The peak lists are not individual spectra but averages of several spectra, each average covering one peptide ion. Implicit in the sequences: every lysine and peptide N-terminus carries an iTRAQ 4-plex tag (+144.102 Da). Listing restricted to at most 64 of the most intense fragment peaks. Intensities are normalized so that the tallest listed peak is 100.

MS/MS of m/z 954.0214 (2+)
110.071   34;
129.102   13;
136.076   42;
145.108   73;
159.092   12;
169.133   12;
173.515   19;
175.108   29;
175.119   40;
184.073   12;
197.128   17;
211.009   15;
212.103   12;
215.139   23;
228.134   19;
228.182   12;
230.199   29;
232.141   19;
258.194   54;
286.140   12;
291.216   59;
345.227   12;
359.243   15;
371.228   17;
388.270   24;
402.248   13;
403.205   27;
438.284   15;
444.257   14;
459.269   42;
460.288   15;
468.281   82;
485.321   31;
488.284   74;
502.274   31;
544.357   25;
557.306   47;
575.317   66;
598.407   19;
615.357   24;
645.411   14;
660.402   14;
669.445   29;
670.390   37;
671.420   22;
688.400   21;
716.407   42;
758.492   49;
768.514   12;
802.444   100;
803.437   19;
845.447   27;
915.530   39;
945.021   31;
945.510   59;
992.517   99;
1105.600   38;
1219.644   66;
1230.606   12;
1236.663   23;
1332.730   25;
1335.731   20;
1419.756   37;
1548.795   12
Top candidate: LTESLNIFETIVNNR
How sure: 99%
Calculated monoisotopic mass: 1906.0282 Da; Backbone bonds with an ion: 13 of 14; Residues whose order the peaks leave open: none
What each peak is:
tag ion	145.108
y1	175.119
int(TI-18)	197.128
int(TI)	215.139
int(LN)	228.134
a1	230.199
b1	258.194
b2	359.243
y3	403.205
a3	460.288
b3	488.284
y4	502.274
b4-18	557.306
b4	575.317
y5	615.357
a5	660.402
b5-18	670.390
b5	688.400
y6	716.407
b6	802.444
b6 iso1	803.437
y7	845.447
b7	915.530
p-18^2+	945.021
p-17^2+	945.510
y8	992.517
y9	1105.600
y10	1219.644
y11	1332.730
y12	1419.756
y13	1548.795

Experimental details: Species of origin: Plasmodium falciparum. Fragmentation by HCD.